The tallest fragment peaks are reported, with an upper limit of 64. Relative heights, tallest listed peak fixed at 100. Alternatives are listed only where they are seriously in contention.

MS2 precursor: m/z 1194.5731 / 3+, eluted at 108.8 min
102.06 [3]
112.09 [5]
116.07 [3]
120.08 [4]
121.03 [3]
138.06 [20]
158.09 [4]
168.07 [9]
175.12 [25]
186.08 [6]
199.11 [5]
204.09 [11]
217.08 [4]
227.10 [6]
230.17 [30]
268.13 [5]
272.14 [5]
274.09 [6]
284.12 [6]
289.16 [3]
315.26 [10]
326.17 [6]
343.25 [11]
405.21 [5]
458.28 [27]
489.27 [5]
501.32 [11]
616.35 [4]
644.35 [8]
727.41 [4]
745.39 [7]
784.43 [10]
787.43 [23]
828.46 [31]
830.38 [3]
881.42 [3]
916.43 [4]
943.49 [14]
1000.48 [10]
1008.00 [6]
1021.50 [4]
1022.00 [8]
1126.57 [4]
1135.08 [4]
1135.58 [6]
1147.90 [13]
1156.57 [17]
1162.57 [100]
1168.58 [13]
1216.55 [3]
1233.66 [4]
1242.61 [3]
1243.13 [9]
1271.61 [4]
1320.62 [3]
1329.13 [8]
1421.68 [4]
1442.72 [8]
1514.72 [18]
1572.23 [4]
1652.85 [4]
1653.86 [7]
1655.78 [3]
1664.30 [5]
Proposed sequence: (tmt)-LDGETAS(ph)DSESRAETAPLPTSVDDTPEVLNR
Assignment confidence: leaning, 80%
Could also be: (tmt)-LDGETASDS(ph)ESRAETAPLPTSVDDTPEVLNR (doubtful, 5%)
Source protein: Phosphatidate cytidylyltransferase 2 (Cds2, Q99L43) | Protein positions: 26-56 | Precursor neutral mass: 3580.697 Da
Labelled peaks under the best match: imm(E) 102.06; imm(R-NH3) 112.09; y1-NH3 158.09; y1 175.12; tag ion 230.17; y2-NH3 272.14; y2 289.16; a1 315.26; PEV internal 326.17; b1 343.25; b2 458.28; y4 501.32; a4 616.35; b4 644.35; y6 727.41; b5 745.39; y7 828.46; b14-H3PO4^2 830.38; b16-H3PO4^2 916.43; y8 943.49; b8-H3PO4 1000.48; b18-H3PO4^2 1021.50; b18-H3PO4^2+i 1022.00; y23^2 1242.61; y13 1442.72; y15 1652.85; y15+i 1653.86

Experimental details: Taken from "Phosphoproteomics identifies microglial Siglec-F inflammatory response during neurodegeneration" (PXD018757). The sample material stems from Mus musculus. The sample: method: TMT labelled, phosphopeptide enrichment, LC-MS/MS. The proteins underwent trypsin digestion. Peptide fragmentation: HCD.